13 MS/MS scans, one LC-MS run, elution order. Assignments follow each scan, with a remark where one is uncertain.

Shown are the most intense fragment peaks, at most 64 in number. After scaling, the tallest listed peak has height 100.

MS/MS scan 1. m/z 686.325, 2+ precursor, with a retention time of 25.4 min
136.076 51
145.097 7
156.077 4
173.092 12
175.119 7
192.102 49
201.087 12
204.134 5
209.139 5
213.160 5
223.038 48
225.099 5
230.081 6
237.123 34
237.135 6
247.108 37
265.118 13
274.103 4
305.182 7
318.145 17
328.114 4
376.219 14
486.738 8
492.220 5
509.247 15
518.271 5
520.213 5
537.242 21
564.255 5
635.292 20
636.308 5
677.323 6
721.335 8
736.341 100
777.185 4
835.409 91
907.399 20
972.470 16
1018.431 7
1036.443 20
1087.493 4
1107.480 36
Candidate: LGNN(+0.98)HVTATC(+57.02)GAR
How sure: highly likely, 85%
Other possibilities: LGN(+0.98)NHVTATC(+57.02)GAR - less likely, 15%
The site of the modification is ambiguous.
Modified residues: deamidation on N4 and carbamidomethylation on C10
Calculated mass: 1370.6361 Da
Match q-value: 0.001
Residues whose order the peaks leave open: L1-N3, T9-A12
Fragment annotation (first sequence):
136.076 51 ?
145.097 7 internal TA-CO
156.077 4 ?
173.092 12 internal TA
175.119 7 y1
192.102 49 ?
201.087 12 ?
204.134 5 ?
209.139 5 internal HV-CO
213.160 5 ?
223.038 48 ?
225.099 5 ?
230.081 6 ?
237.123 34 ?
237.135 6 internal HV
247.108 37 ?
265.118 13 ?
274.103 4 ?
305.182 7 ?
318.145 17 ?
328.114 4 ?
376.219 14 ?
486.738 8 y9(2+)
492.220 5 ?
509.247 15 a5
518.271 5 ?
520.213 5 b5-NH3
537.242 21 b5
564.255 5 y5
635.292 20 y6
636.308 5 b6
677.323 6 p-H2O(2+)
721.335 8 ?
736.341 100 y7
777.185 4 ?
835.409 91 y8
907.399 20 ?
972.470 16 y9
1018.431 7 ?
1036.443 20 ?
1087.493 4 y10
1107.480 36 ?

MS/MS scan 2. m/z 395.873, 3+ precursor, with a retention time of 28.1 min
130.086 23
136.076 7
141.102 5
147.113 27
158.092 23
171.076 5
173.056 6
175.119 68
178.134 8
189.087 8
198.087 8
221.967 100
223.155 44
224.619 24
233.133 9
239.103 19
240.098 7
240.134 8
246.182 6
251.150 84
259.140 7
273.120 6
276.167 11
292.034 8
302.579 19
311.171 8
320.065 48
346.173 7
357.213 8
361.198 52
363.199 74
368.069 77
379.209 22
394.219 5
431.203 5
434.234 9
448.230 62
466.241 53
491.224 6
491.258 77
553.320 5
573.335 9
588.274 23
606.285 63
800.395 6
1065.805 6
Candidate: HLQSLDGASTR via the M+1 peak
How sure: almost certain, 99%
Other possibilities: none close
Modified residues: none
Calculated mass: 1183.5945 Da
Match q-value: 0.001
Residues whose order the peaks leave open: H1-L2
Fragment annotation:
130.086 23 ?
136.076 7 ?
141.102 5 ?
147.113 27 ?
158.092 23 y1-NH3
171.076 5 internal ST-H2O
173.056 6 internal DG
175.119 68 y1
178.134 8 ?
189.087 8 internal ST
198.087 8 ?
221.967 100 ?
223.155 44 a2
224.619 24 b4-H2O(2+)
233.133 9 ?
239.103 19 ?
240.098 7 ?
240.134 8 ?
246.182 6 ?
251.150 84 b2
259.140 7 y2-NH3
273.120 6 ?
276.167 11 y2
292.034 8 ?
302.579 19 ?
311.171 8 ?
320.065 48 ?
346.173 7 y3-NH3
357.213 8 ?
361.198 52 b3-H2O
363.199 74 y3
368.069 77 ?
379.209 22 b3
394.219 5 ?
431.203 5 ?
434.234 9 y4
448.230 62 b4-H2O
466.241 53 b4
491.224 6 ?
491.258 77 y5
553.320 5 ?
573.335 9 ?
588.274 23 y6-H2O
606.285 63 y6
800.395 6 ?
1065.805 6 ?

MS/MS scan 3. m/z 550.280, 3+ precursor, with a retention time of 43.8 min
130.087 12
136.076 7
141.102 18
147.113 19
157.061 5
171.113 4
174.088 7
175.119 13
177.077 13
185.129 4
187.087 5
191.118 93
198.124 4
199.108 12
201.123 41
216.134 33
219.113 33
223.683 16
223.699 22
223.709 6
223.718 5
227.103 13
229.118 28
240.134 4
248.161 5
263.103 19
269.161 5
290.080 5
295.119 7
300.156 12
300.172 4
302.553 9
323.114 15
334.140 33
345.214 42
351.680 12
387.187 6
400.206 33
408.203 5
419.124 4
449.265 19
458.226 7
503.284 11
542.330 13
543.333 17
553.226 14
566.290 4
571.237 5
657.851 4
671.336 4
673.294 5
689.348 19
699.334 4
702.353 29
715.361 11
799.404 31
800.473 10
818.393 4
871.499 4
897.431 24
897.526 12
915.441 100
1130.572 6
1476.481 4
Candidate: AFDLASKPEGEGTPTK via the M+1 peak
How sure: almost certain, 99%
Other possibilities: none close
Modified residues: none
Calculated mass: 1646.8152 Da
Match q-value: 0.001
Residues whose order the peaks leave open: A1-F2, L4-A5, S6-K7, G10-E11, G12-T13
Fragment annotation:
130.087 12 y1-NH3
136.076 7 ?
141.102 18 ?
147.113 19 y1
157.061 5 ?
171.113 4 internal TP-CO
174.088 7 ?
175.119 13 ?
177.077 13 ?
185.129 4 internal LA
187.087 5 ?
191.118 93 a2
198.124 4 internal SK-H2O
199.108 12 internal TP
201.123 41 internal DL-CO
216.134 33 internal SK
219.113 33 b2
223.683 16 ?
223.699 22 ?
223.709 6 ?
223.718 5 ?
227.103 13 internal PE
229.118 28 internal DL
240.134 4 ?
248.161 5 y2
263.103 19 internal FD
269.161 5 ?
290.080 5 ?
295.119 7 ?
300.156 12 internal DLA
300.172 4 ?
302.553 9 ?
323.114 15 ?
334.140 33 b3
345.214 42 y3
351.680 12 ?
387.187 6 internal DLAS
400.206 33 ?
408.203 5 ?
419.124 4 ?
449.265 19 ?
458.226 7 y9(2+)
503.284 11 y5
542.330 13 ?
543.333 17 ?
553.226 14 ?
566.290 4 ?
571.237 5 internal PEGEGT
657.851 4 y13(2+)
671.336 4 y7-H2O
673.294 5 ?
689.348 19 y7
699.334 4 ?
702.353 29 ?
715.361 11 y14(2+)
799.404 31 ?
800.473 10 ?
818.393 4 y8
871.499 4 ?
897.431 24 y9-H2O
897.526 12 ?
915.441 100 y9
1130.572 6 y11
1476.481 4 ?

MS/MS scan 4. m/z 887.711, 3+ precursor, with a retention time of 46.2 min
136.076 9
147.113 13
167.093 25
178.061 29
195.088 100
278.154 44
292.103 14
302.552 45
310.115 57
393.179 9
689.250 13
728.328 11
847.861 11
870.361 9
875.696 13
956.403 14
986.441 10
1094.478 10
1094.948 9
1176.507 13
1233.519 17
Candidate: GHDYSEMSQAYRPSHADATYDMK via the M+1 peak
How sure: highly likely, 90%
Other possibilities: none close
Modified residues: none
Calculated mass: 2659.1068 Da
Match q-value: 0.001
Residues whose order the peaks leave open: G1-H2, S5-E6, M7-D17, A18-Y20
Fragment annotation:
136.076 9 Y immonium
147.113 13 y1
167.093 25 a2
178.061 29 ?
195.088 100 b2
278.154 44 y2
292.103 14 b3-H2O
302.552 45 ?
310.115 57 b3
393.179 9 y3
689.250 13 b6
728.328 11 y6
847.861 11 ?
870.361 9 ?
875.696 13 ?
956.403 14 ?
986.441 10 y17(2+)
1094.478 10 y19(2+)
1094.948 9 ?
1176.507 13 ?
1233.519 17 y21(2+)

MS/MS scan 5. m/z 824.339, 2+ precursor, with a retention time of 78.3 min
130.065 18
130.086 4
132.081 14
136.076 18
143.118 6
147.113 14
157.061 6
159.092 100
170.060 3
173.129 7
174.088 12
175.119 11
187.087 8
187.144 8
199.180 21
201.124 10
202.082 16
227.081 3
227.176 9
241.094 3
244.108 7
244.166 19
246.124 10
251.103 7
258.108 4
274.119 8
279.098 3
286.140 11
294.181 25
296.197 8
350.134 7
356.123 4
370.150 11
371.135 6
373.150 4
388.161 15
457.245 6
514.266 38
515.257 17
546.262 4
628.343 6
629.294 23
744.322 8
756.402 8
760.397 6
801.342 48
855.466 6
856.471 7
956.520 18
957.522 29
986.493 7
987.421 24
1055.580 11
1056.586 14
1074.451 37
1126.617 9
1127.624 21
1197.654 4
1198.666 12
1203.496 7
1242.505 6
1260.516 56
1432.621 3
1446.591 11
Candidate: NSWGESWGDN(+0.98)GYFK
How sure: almost certain, 98%
Other possibilities: none close
Modified residues: deamidation on N10
Calculated mass: 1646.6638 Da
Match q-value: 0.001
Residues whose order the peaks leave open: N1-S2
Fragment annotation:
130.065 18 ?
130.086 4 y1-NH3
132.081 14 ?
136.076 18 Y immonium
143.118 6 ?
147.113 14 y1
157.061 6 ?
159.092 100 W immonium
170.060 3 ?
173.129 7 ?
174.088 12 a2
175.119 11 ?
187.087 8 ?
187.144 8 ?
199.180 21 ?
201.124 10 ?
202.082 16 b2
227.081 3 ?
227.176 9 ?
241.094 3 ?
244.108 7 internal WG
244.166 19 ?
246.124 10 internal SW-CO
251.103 7 ?
258.108 4 ?
274.119 8 internal SW
279.098 3 ?
286.140 11 ?
294.181 25 y2
296.197 8 ?
350.134 7 ?
356.123 4 ?
370.150 11 b3-H2O
371.135 6 b3-NH3
373.150 4 internal WGE
388.161 15 b3
457.245 6 y3
514.266 38 y4
515.257 17 ?
546.262 4 ?
628.343 6 ?
629.294 23 y5
744.322 8 y6
756.402 8 ?
760.397 6 ?
801.342 48 y7
855.466 6 ?
856.471 7 ?
956.520 18 ?
957.522 29 ?
986.493 7 ?
987.421 24 y8
1055.580 11 ?
1056.586 14 ?
1074.451 37 y9
1126.617 9 ?
1127.624 21 ?
1197.654 4 ?
1198.666 12 ?
1203.496 7 y10
1242.505 6 y11-H2O
1260.516 56 y11
1432.621 3 ?
1446.591 11 y12

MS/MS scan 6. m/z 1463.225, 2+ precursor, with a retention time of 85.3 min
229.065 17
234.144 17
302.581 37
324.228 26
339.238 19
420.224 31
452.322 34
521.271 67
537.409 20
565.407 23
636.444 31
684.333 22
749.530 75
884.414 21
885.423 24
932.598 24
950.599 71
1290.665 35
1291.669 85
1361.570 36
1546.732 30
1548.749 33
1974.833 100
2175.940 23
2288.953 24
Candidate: KPLILALSNPTSQSEC(+57.02)TAEEAYTWSK via the M+1 peak
How sure: highly likely, 90%
Other possibilities: none close
Modified residues: carbamidomethylation on C16
Calculated mass: 2923.4273 Da
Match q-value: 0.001
Residues whose order the peaks leave open: K1-L3, S8-N9, P10-E19, E20-A21, S25-K26
Fragment annotation:
229.065 17 ?
234.144 17 y2
302.581 37 ?
324.228 26 internal PLI
339.238 19 b3
420.224 31 y3
452.322 34 b4
521.271 67 y4
537.409 20 a5
565.407 23 b5
636.444 31 b6
684.333 22 y5
749.530 75 b7
884.414 21 y7
885.423 24 y7 iso1
932.598 24 b9-H2O
950.599 71 b9
1290.665 35 ?
1291.669 85 ?
1361.570 36 ?
1546.732 30 ?
1548.749 33 ?
1974.833 100 y17
2175.940 23 ?
2288.953 24 ?

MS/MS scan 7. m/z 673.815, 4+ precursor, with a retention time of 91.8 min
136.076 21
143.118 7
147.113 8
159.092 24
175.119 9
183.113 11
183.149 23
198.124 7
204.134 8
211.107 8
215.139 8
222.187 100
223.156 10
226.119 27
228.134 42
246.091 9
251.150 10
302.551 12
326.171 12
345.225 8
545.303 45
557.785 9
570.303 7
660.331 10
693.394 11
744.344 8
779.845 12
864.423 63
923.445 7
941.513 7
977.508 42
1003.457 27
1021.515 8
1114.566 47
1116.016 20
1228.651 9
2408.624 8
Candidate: INMTPQC(+57.02)DSFMHLHLGFDAEGIR via the M+3 peak
How sure: highly likely, 90%
Other possibilities: none close
Modified residues: carbamidomethylation on C7
Calculated mass: 2688.2247 Da
Residues whose order the peaks leave open: I1-N2, M3-L13, G16-F17, A19-E20, G21-I22
Fragment annotation:
136.076 21 ?
143.118 7 ?
147.113 8 ?
159.092 24 ?
175.119 9 y1
183.113 11 ?
183.149 23 ?
198.124 7 internal PQ-CO
204.134 8 ?
211.107 8 b2-NH3
215.139 8 ?
222.187 100 ?
223.156 10 internal HL-CO
226.119 27 internal PQ
228.134 42 b2
246.091 9 internal NM
251.150 10 internal HL
302.551 12 ?
326.171 12 ?
345.225 8 y3
545.303 45 y5
557.785 9 y10(2+)
570.303 7 ?
660.331 10 y6
693.394 11 ?
744.344 8 ?
779.845 12 ?
864.423 63 y8
923.445 7 ?
941.513 7 ?
977.508 42 y9
1003.457 27 ?
1021.515 8 ?
1114.566 47 y10
1116.016 20 ?
1228.651 9 ?
2408.624 8 ?

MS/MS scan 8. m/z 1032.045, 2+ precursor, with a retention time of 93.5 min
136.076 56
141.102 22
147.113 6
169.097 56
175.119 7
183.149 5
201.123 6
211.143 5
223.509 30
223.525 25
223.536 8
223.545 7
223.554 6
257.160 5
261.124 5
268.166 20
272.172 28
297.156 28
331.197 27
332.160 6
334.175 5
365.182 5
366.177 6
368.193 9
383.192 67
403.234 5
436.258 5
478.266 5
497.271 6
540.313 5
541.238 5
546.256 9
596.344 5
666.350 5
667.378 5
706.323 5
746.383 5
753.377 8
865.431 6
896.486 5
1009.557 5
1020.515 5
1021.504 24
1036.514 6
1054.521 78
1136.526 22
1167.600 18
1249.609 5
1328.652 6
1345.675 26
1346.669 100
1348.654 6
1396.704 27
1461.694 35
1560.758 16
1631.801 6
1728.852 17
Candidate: APAQSLVTQLPGFSSTFPSK
How sure: almost certain, 98%
Other possibilities: none close
Modified residues: none
Calculated mass: 2062.0735 Da
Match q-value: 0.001
Residues whose order the peaks leave open: A1-P2, A3-Q4, S5-V7, T8-Q9, P11-F13, S15-T16, P18-S19
Fragment annotation:
136.076 56 ?
141.102 22 a2
147.113 6 y1
169.097 56 b2
175.119 7 ?
183.149 5 ?
201.123 6 ?
211.143 5 ?
223.509 30 ?
223.525 25 ?
223.536 8 ?
223.545 7 ?
223.554 6 ?
257.160 5 ?
261.124 5 ?
268.166 20 internal LPG
272.172 28 ?
297.156 28 internal PAQ
331.197 27 y3
332.160 6 internal FPS
334.175 5 ?
365.182 5 ?
366.177 6 ?
368.193 9 b4
383.192 67 ?
403.234 5 ?
436.258 5 ?
478.266 5 y4
497.271 6 internal PAQSL
540.313 5 ?
541.238 5 ?
546.256 9 ?
596.344 5 internal PAQSLV
666.350 5 y6
667.378 5 b7
706.323 5 ?
746.383 5 ?
753.377 8 y7
865.431 6 ?
896.486 5 b9
1009.557 5 ?
1020.515 5 ?
1021.504 24 ?
1036.514 6 y10-H2O
1054.521 78 y10
1136.526 22 ?
1167.600 18 y11
1249.609 5 ?
1328.652 6 ?
1345.675 26 ?
1346.669 100 ?
1348.654 6 ?
1396.704 27 y13
1461.694 35 ?
1560.758 16 ?
1631.801 6 ?
1728.852 17 ?

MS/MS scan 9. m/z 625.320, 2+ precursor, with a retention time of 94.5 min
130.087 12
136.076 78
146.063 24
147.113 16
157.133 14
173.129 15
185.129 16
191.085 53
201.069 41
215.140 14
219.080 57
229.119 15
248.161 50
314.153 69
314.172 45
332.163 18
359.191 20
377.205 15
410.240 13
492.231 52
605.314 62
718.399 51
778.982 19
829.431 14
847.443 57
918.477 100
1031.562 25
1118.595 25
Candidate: none found

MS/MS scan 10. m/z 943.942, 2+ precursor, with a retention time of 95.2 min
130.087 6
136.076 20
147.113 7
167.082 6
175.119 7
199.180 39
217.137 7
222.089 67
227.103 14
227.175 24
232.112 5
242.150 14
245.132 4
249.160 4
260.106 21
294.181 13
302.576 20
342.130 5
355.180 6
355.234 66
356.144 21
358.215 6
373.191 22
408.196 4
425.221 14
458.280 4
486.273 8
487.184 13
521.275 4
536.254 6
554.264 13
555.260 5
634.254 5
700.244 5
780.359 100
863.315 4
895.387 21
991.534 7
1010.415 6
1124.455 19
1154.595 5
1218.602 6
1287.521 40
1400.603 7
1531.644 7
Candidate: LIQMLYNDDPEEMFK via the M+1 peak
How sure: almost certain, 99%
Other possibilities: none close
Modified residues: none
Calculated mass: 1884.8638 Da
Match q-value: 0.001
Residues whose order the peaks leave open: P10-E11
Fragment annotation:
130.087 6 y1-NH3
136.076 20 Y immonium
147.113 7 y1
167.082 6 ?
175.119 7 ?
199.180 39 a2
217.137 7 internal ML-CO
222.089 67 ?
227.103 14 internal PE
227.175 24 b2
232.112 5 internal QM-CO
242.150 14 internal IQ
245.132 4 internal ML
249.160 4 ?
260.106 21 internal QM
294.181 13 y2
302.576 20 ?
342.130 5 internal DPE
355.180 6 ?
355.234 66 b3
356.144 21 internal PEE
358.215 6 ?
373.191 22 internal IQM
408.196 4 y3-NH3
425.221 14 y3
458.280 4 a4
486.273 8 b4
487.184 13 internal PEEM
521.275 4 ?
536.254 6 y4-H2O
554.264 13 y4
555.260 5 ?
634.254 5 internal PEEMF
700.244 5 ?
780.359 100 y6
863.315 4 ?
895.387 21 y7
991.534 7 ?
1010.415 6 y8
1124.455 19 y9
1154.595 5 ?
1218.602 6 ?
1287.521 40 y10
1400.603 7 y11
1531.644 7 y12

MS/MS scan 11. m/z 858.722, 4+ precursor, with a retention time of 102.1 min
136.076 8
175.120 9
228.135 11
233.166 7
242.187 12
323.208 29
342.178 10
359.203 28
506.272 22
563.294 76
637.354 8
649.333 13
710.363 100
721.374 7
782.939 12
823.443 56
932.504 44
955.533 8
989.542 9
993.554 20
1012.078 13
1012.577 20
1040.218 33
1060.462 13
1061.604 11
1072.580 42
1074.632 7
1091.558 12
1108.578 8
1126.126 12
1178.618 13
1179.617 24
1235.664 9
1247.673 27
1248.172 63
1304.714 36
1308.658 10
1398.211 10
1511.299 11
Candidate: LKAPPKPNDIPDIRPEQLVEADGLIFGFPSR via the M+2 peak
How sure: almost certain, 99%
Other possibilities: none close
Modified residues: none
Calculated mass: 3428.8456 Da
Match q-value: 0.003
Residues whose order the peaks leave open: L1-K2, A3-K6, P7-I10, P11-D12, I13-Q17, P29-S30
Fragment annotation:
136.076 8 ?
175.120 9 y1
228.135 11 ?
233.166 7 ?
242.187 12 b2
323.208 29 internal PPK
342.178 10 y3-NH3
359.203 28 y3
506.272 22 y4
563.294 76 y5
637.354 8 b17(3+)
649.333 13 internal PPKPND
710.363 100 y6
721.374 7 ?
782.939 12 ?
823.443 56 y7
932.504 44 ?
955.533 8 b17(2+)
989.542 9 ?
993.554 20 y9
1012.078 13 b18(2+)
1012.577 20 b18(2+) iso1
1040.218 33 ?
1060.462 13 ?
1061.604 11 b19(2+)
1072.580 42 y19(2+)
1074.632 7 b10
1091.558 12 y10-NH3
1108.578 8 y10
1126.126 12 b20(2+)
1178.618 13 y21(2+)
1179.617 24 y11
1235.664 9 ?
1247.673 27 b23(2+)
1248.172 63 b23(2+) iso1
1304.714 36 ?
1308.658 10 y12
1398.211 10 y25(2+)
1511.299 11 ?

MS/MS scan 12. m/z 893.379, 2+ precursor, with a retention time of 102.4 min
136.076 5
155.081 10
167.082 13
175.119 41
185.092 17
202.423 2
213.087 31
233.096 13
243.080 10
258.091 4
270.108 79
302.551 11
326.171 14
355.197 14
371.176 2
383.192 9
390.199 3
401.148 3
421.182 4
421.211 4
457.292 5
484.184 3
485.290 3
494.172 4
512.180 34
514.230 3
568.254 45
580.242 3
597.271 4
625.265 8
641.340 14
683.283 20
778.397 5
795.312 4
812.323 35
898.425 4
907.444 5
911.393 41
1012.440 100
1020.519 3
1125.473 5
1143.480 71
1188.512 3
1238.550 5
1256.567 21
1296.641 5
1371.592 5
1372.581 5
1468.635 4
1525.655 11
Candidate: unknown

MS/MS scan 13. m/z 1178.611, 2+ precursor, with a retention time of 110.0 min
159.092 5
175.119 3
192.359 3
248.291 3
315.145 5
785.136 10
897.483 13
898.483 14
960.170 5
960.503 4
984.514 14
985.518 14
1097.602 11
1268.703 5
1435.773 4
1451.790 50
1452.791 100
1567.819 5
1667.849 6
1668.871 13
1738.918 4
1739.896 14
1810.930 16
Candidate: TTVGWAATDPSGILSPYTFTLR via the M+2 peak
How sure: highly likely, 90%
Other possibilities: none close
Modified residues: none
Calculated mass: 2353.1954 Da
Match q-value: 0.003
Residues whose order the peaks leave open: T1-A6, T8-D9, P10-I13, P16-L21
Fragment annotation:
159.092 5 W immonium
175.119 3 y1
192.359 3 ?
248.291 3 ?
315.145 5 internal GWA
785.136 10 ?
897.483 13 y7
898.483 14 y7 iso1
960.170 5 ?
960.503 4 ?
984.514 14 y8
985.518 14 y8 iso1
1097.602 11 y9
1268.703 5 ?
1435.773 4 ?
1451.790 50 y13
1452.791 100 y13 iso1
1567.819 5 ?
1667.849 6 y15
1668.871 13 ?
1738.918 4 y16
1739.896 14 ?
1810.930 16 ?

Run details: This one is from Cajanus cajan. Sample conditions: material: leaf. The protein sample was treated with trypsin for digestion. Instrument for these spectra: Q Exactive HF.